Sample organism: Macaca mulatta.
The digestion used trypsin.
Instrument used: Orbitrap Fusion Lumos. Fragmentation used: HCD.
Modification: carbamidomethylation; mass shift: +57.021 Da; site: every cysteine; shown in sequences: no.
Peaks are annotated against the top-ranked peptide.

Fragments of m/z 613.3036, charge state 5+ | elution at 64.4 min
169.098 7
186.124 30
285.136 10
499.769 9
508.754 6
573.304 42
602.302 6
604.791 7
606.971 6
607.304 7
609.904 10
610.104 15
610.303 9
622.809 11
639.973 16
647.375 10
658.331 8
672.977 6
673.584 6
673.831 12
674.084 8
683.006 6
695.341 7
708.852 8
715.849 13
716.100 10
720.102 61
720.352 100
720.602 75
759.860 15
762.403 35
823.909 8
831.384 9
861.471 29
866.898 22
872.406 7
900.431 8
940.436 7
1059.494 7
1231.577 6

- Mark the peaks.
  m/z 647.38: y6
m/z 762.40: y7
m/z 861.47: y8
m/z 499.77: y9^2
m/z 573.30: y10^2
m/z 695.34: y12^2
m/z 759.86: y13^2
m/z 823.91: y14^2
m/z 606.97: y16^3
m/z 683.01: y18^3
m/z 186.12: b2
m/z 508.75: b8^2
m/z 622.81: b10^2
m/z 658.33: b11^2
m/z 708.85: b12^2
m/z 639.97: b16^3
m/z 872.41: b22^3
m/z 169.10: b2-NH3
m/z 609.90: precursor-NH3^5
m/z 285.14: int FH
m/z 607.30: y16^3 iso1
m/z 610.10: precursor-NH3^5 iso1
m/z 610.30: precursor-NH3^5 iso2

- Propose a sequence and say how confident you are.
  GKWERPFDVEATKEEDFHVDQATTVK
ID confidence: 0.99
Close rivals: none close

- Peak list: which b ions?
  b2, b8, b10, b11, b12, b16 and b22.

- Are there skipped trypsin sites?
  Yes; the enzyme missed 2, after K2 and K13.

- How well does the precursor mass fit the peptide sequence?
  The calculated m/z is 613.3029, so the error is +1.1 ppm.

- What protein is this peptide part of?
  Alpha-1-antitrypsin (SERPINA1, F6U0C8), residues 256 to 281 (other genes whose proteins hold it: 1).